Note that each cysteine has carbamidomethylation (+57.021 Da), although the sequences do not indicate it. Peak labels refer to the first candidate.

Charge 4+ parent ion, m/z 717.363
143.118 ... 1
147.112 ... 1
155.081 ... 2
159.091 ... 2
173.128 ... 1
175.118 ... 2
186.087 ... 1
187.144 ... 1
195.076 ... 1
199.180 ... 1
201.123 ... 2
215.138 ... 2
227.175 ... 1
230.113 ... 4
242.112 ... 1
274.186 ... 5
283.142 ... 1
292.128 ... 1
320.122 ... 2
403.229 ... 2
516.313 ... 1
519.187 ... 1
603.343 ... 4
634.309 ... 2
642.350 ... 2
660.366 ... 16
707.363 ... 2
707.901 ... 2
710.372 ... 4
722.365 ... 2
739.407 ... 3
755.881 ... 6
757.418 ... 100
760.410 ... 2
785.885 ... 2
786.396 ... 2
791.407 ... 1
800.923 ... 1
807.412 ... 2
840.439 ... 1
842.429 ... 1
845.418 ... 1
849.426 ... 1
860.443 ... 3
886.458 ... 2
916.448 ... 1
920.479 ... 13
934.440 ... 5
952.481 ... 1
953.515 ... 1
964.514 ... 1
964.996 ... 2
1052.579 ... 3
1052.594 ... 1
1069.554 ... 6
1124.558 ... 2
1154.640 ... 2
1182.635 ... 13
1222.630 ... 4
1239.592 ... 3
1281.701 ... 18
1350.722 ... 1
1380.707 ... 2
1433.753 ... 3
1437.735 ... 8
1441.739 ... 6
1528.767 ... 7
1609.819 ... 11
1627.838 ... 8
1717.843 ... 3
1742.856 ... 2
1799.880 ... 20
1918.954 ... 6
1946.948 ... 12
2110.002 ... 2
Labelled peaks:
y1: 175.118
y2: 274.186
y3: 403.229
y4: 516.313
y5: 603.343
y6: 660.366
y7: 757.418
y8: 920.479
y11: 1239.592
b2: 230.113
b7: 842.429
b9: 1069.554
b10: 1182.635
b11: 1281.701
b12: 1441.739
b13: 1528.767
b14: 1627.838
b15: 1742.856
b16: 1799.880
b17: 1946.948
b18: 2110.002
y6-H2O: 642.350
y7-H2O: 739.407
b13-H2O^2+: 755.881
b14-H2O: 1609.819
a10: 1154.640
a17: 1918.954
PG internal: 155.081
SI-CO internal: 173.128
LL-CO internal: 199.180
SI internal: 201.123
LL internal: 227.175
PGS internal: 242.112
S[+27.9949]GF internal: 320.122
Proposed sequence: TQPLQHHNLLVCSVS[+27.9949]GFYPGSIEVR (fairly high)
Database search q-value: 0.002 | Residues whose order the peaks leave open: T1-Q2, P3-H7, N8-L9

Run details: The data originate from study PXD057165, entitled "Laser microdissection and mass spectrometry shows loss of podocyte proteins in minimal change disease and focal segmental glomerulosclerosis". The sample analysed here came from Homo sapiens. The sample: material: kidney glomeruli (laser-microdissected, FFPE biopsy); clinical group: membranous nephropathy. The proteins underwent trypsin digestion. Analysis was carried out on Q Exactive.